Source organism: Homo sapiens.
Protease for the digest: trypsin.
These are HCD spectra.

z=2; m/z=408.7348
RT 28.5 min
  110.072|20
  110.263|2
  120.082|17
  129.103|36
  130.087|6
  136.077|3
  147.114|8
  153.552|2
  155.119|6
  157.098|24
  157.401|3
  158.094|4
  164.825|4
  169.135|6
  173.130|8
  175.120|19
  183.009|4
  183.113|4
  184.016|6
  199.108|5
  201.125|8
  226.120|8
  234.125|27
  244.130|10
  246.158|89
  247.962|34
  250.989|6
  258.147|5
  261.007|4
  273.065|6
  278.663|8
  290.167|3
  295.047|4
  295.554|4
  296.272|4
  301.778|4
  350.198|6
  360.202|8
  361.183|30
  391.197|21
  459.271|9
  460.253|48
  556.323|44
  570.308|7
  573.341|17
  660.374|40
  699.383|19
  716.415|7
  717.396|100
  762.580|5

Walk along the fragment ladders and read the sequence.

In neutral form, the 2+ precursor at m/z 408.7348 has a mass of 815.455 Da.

From the C-terminus, the y series, with water plus one proton (19.018) as its origin:
y1 175.120: +156.102 = R
y2 246.158: +71.038 = A
y3 361.183: +115.025 = a gap consistent with D
y4 460.253: +99.070 = V
y5 573.341: +113.088 = L/I
y6 660.374: +87.033 = S
y7 717.396: +57.022 = G
What is left from the last y ion to MH+: 99.07 = V

b series, reading in from the N-terminus, initial value a proton (1.007):
b ion 157.098: +156.091 = tentatively R, or G + V, order unknown
b ion 244.130: +87.032 = S

So far the sequence reads VGSLV<115.025>AR, with masses in place of the unread parts. Leu and Ile weigh the same, so both are written L.

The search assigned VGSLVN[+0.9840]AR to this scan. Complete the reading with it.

115.025 Da is N[+0.9840], whose residues add up to 115.027.
Calculated mass 815.450 Da; observed 815.455 Da.

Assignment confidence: very strong
Assigned peaks:
129.10 → a2
157.10 → b2
158.09 → y1-NH3
173.13 → SL-CO internal
175.12 → y1
183.11 → SL-H2O internal
201.13 → SL internal
226.12 → b3-H2O
244.13 → b3
246.16 → y2
258.15 → GSL internal
278.66 → y5-NH3++
350.20 → y7-H2O++
361.18 → y3
460.25 → y4
556.32 → y5-NH3
573.34 → y5
660.37 → y6
699.38 → y7-H2O
717.40 → y7